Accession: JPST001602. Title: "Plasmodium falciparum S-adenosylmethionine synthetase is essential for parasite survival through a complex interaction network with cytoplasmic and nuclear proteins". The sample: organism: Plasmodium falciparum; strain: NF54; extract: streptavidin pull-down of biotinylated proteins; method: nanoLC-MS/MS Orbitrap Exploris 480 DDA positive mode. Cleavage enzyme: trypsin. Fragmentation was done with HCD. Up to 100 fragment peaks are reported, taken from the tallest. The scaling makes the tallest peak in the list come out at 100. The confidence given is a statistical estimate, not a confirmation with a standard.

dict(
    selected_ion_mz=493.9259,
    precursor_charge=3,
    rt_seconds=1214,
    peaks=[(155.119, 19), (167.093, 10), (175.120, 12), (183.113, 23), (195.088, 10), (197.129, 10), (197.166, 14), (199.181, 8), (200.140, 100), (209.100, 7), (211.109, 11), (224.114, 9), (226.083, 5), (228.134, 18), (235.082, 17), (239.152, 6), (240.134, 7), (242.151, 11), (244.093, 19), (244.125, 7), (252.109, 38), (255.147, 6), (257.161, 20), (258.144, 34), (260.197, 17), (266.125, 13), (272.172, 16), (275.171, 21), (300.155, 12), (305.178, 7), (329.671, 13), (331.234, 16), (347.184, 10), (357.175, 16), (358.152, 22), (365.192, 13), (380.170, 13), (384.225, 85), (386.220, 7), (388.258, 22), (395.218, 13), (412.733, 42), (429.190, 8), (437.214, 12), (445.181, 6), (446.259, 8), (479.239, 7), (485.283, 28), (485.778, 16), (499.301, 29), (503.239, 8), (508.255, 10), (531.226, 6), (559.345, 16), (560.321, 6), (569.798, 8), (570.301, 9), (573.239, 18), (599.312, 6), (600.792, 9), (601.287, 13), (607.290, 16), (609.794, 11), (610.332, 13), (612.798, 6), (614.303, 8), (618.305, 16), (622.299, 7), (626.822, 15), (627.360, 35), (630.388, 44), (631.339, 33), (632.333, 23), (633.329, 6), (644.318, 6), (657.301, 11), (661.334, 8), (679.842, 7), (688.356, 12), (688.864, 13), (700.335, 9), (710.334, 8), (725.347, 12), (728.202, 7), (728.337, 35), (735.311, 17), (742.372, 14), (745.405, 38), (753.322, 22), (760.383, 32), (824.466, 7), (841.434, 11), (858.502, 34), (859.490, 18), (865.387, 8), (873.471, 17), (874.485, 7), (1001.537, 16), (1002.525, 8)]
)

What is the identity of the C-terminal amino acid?
Lysine (K)

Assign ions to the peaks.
{"y2": 275.17, "y3": 388.26, "y5": 631.34, "y6": 760.38, "y7": 873.47, "y8": 1001.54, "y9^2": 569.80, "y10^2": 626.82, "b2": 228.13, "b4": 479.24, "b5": 607.29, "y2-H2O": 257.16, "y2-NH3": 258.14, "y5-NH3": 614.30, "y6-H2O": 742.37, "y10-NH3^2": 618.31, "b2-NH3": 211.11, "a2": 200.14, "int. LEN": 357.18, "int. INH": 365.19, "int. NHQ": 380.17, "int. HQLE": 508.26, "y9^2+i": 570.30}

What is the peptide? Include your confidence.
NINHQLENELQK (prob. 0.99)
Probably mixed in: YGHALDALK/2 at m/z 494.27, with y2 260.20, y3 331.23, b3 358.15, b4 429.19, y4 446.26, y5 559.35, y6 630.39, b6 657.30, b7 728.34, y8 824.47